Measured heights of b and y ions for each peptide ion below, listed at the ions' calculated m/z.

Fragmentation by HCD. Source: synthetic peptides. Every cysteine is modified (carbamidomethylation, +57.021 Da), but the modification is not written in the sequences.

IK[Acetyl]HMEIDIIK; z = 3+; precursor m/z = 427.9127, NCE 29
147.1128 → 80 <y_1>
211.1315 → 10 <b_3++>
260.1969 → 51 <y_2>
284.1969 → 19 <b_2>
341.1731 → 32 <b_5++>
373.2809 → 19 <y_3>
397.7151 → 4 <b_6++>
421.2558 → 78 <b_3>
455.2286 → 39 <b_7++>
488.3079 → 43 <y_4>
499.7706 → 21 <y_8++>
552.2963 → 15 <b_4>
584.8234 → 100 <y_9++>
601.3920 → 30 <y_5>
681.3389 → 43 <b_5>
730.4345 → 27 <y_6>
794.4229 → 6 <b_6>
861.4750 → 29 <y_7>
909.4499 → 88 <b_7>
1022.5339 → 24 <b_8>

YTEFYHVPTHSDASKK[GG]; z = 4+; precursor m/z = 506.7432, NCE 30
131.0815 → 2 <y_1++>
261.1557 → 20 <y_1>
265.1183 → 17 <b_2>
362.1842 → 4 <y_9+++>
375.1931 → 2 <y_6++>
389.2507 → 8 <y_2>
394.1609 → 2 <b_3>
421.1794 → 9 <b_6++>
440.8933 → 18 <y_11+++>
443.7225 → 33 <y_7++>
470.7136 → 2 <b_7++>
493.2176 → 3 <b_12+++>
494.2463 → 10 <y_8++>
495.2478 → 14 <y_12+++>
541.2293 → 4 <b_4>
542.7727 → 89 <y_9++>
544.2706 → 36 <y_13+++>
547.3198 → 14 <y_4>
587.2848 → 50 <y_14+++>
592.3069 → 38 <y_10++>
620.9673 → 100 <y_15+++>
660.8364 → 26 <y_11++>
662.3468 → 21 <y_5>
742.3680 → 19 <y_12++>
749.3788 → 45 <y_6>
815.9023 → 20 <y_13++>
886.4377 → 7 <y_7>
987.4854 → 2 <y_8>
1084.5382 → 26 <y_9>

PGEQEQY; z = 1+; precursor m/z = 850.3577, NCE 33
155.0815 → 23 <b_2>
182.0812 → 3 <y_1>
284.1241 → 75 <b_3>
310.1397 → 13 <y_2>
412.1827 → 100 <b_4>
541.2253 → 73 <b_5>
567.2409 → 4 <y_4>
669.2839 → 40 <b_6>

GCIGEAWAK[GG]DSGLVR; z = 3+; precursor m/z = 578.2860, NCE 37
175.1190 → 25 <y_1>
218.0594 → 79 <b_2>
274.1874 → 9 <y_2>
331.1435 → 5 <b_3>
387.2714 → 4 <y_3>
388.1649 → 2 <b_4>
444.2929 → 20 <y_4>
444.7485 → 8 <y_7++>
480.2671 → 9 <y_8++>
531.3250 → 73 <y_5>
573.3067 → 8 <y_9++>
588.2446 → 1 <b_6>
608.8253 → 3 <y_10++>
646.3519 → 94 <y_6>
701.8573 → 3 <y_12++>
888.4897 → 60 <y_7>
959.5269 → 100 <y_8>
1145.6062 → 31 <y_9>
1216.6433 → 12 <y_10>
1345.6859 → 2 <y_11>
1402.7074 → 2 <y_12>

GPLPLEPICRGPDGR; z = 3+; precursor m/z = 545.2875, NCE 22
155.0815 → 13 <b_2>
232.1404 → 3 <y_2>
268.1656 → 12 <b_3>
514.2587 → 5 <y_9++>
578.7800 → 3 <y_10++>
635.3221 → 4 <y_11++>
683.8484 → 100 <y_12++>
740.3904 → 8 <y_13++>

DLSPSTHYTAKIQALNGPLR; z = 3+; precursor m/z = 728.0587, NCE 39
175.1190 → 100 <y_1>
229.1183 → 85 <b_2>
316.1503 → 11 <b_3>
385.2558 → 15 <y_3>
442.2773 → 85 <y_4>
556.3202 → 67 <y_5>
601.2960 → 7 <b_11++>
669.4042 → 48 <y_6>
722.9172 → 7 <y_13++>
738.3417 → 7 <b_7>
740.4413 → 93 <y_7>
757.3859 → 4 <b_14++>
791.4467 → 7 <y_14++>
868.4999 → 89 <y_8>
885.4865 → 7 <y_16++>
901.4050 → 7 <b_8>
981.5840 → 52 <y_9>
1073.4899 → 7 <b_10>
1109.6790 → 22 <y_10>
1180.7161 → 26 <y_11>
1281.7638 → 44 <y_12>
1444.8270 → 26 <y_13>

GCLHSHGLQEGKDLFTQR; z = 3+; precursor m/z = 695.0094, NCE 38
175.1190 → 52 <y_1>
218.0594 → 46 <b_2>
303.1775 → 9 <y_2>
375.1610 → 9 <b_7++>
404.2252 → 31 <y_3>
431.7031 → 7 <b_8++>
468.2024 → 19 <b_4>
551.2936 → 40 <y_4>
555.2344 → 8 <b_5>
664.3777 → 75 <y_5>
696.3675 → 100 <y_12++>
749.3148 → 19 <b_7>
779.4046 → 73 <y_6>
862.3988 → 7 <b_8>
907.4996 → 7 <y_7>
964.5211 → 39 <y_8>
1093.5636 → 18 <y_9>

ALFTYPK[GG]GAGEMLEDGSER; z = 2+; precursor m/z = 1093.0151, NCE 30
175.1190 → 4 <y_1>
185.1284 → 9 <b_2>
332.1969 → 9 <b_3>
433.2445 → 13 <b_4>
448.2150 → 22 <y_4>
563.2420 → 7 <y_5>
596.3079 → 2 <b_5>
692.2845 → 5 <y_6>
746.8384 → 4 <y_13++>
795.3649 → 100 <y_14++>
805.3687 → 5 <y_7>
876.8965 → 20 <y_15++>
927.4203 → 3 <y_16++>
935.4985 → 2 <b_7>
936.4091 → 6 <y_8>
1000.9545 → 3 <y_17++>
1065.4517 → 2 <y_9>
1122.4731 → 11 <y_10>
1193.5103 → 6 <y_11>
1250.5317 → 22 <y_12>
1492.6697 → 5 <y_13>
1589.7224 → 42 <y_14>
1752.7858 → 2 <y_15>

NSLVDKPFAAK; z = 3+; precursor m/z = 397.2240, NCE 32
147.1128 → 36 <y_1>
202.0822 → 16 <b_2>
218.1499 → 16 <y_2>
267.1577 → 13 <y_5++>
289.1870 → 21 <y_3>
315.1663 → 7 <b_3>
331.2052 → 15 <y_6++>
388.7187 → 27 <y_7++>
414.2347 → 1 <b_4>
436.2554 → 17 <y_4>
438.2529 → 37 <y_8++>
494.7949 → 4 <y_9++>
533.3082 → 100 <y_5>
538.3110 → 2 <y_10++>
661.4032 → 22 <y_6>
776.4301 → 36 <y_7>
875.4985 → 10 <y_8>

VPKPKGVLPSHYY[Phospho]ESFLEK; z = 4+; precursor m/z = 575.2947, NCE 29
147.1128 → 6 <y_1>
197.1284 → 3 <b_2>
275.6892 → 1 <b_5++>
276.1554 → 5 <y_2>
304.2000 → 3 <b_6++>
325.2234 → 1 <b_3>
389.2395 → 3 <y_3>
410.2762 → 2 <b_8++>
493.8779 → 4 <y_11+++>
531.5726 → 1 <y_12+++>
536.3079 → 1 <y_4>
550.3712 → 2 <b_5>
570.8480 → 2 <b_11++>
579.7414 → 6 <y_8++>
607.3926 → 5 <b_6>
648.2708 → 6 <y_9++>
658.6518 → 27 <y_16+++>
691.7869 → 3 <y_10++>
701.3501 → 20 <y_17+++>
706.4610 → 1 <b_7>
733.7010 → 100 <y_18+++>
740.3132 → 43 <y_11++>
752.3825 → 2 <y_6>
796.8553 → 12 <y_12++>
846.3895 → 2 <y_13++>
874.9002 → 11 <y_14++>
881.9318 → 2 <b_15++>
938.9477 → 4 <y_15++>
955.4661 → 2 <b_16++>
987.4741 → 39 <y_16++>
995.4122 → 3 <y_7>
1158.4755 → 3 <y_8>
1479.6191 → 2 <y_11>

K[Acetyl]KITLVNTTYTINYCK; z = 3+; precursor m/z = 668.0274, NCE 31
147.1128 → 14 <y_1>
299.2078 → 9 <b_2>
307.1435 → 38 <y_2>
363.2496 → 3 <b_6++>
412.2918 → 16 <b_3>
420.2711 → 3 <b_7++>
470.2068 → 36 <y_3>
470.7949 → 13 <b_8++>
513.3395 → 21 <b_4>
584.2497 → 63 <y_4>
626.4236 → 100 <b_5>
697.3338 → 43 <y_5>
725.4920 → 82 <b_6>
798.3815 → 98 <y_6>
839.5349 → 29 <b_7>
940.5826 → 4 <b_8>
961.4448 → 85 <y_7>
1062.4924 → 33 <y_8>
1163.5402 → 8 <y_9>
1277.5830 → 3 <y_10>

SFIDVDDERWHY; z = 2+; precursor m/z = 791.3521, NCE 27
182.0812 → 6 <y_1>
235.1077 → 100 <b_2>
319.1401 → 25 <y_2>
348.1918 → 19 <b_3>
453.1987 → 4 <y_6++>
463.2187 → 42 <b_4>
505.2194 → 6 <y_3>
510.7121 → 3 <y_7++>
560.2463 → 26 <y_8++>
562.2871 → 8 <b_5>
617.7598 → 25 <y_9++>
632.2856 → 2 <b_10++>
661.3205 → 16 <y_4>
674.3018 → 71 <y_10++>
677.3141 → 7 <b_6>
700.8151 → 50 <b_11++>
747.8361 → 15 <y_11++>
790.3631 → 40 <y_5>
905.3900 → 35 <y_6>
1020.4170 → 83 <y_7>
1077.4847 → 14 <b_9>
1119.4854 → 45 <y_8>
1234.5123 → 97 <y_9>
1263.5641 → 25 <b_10>
1347.5964 → 36 <y_10>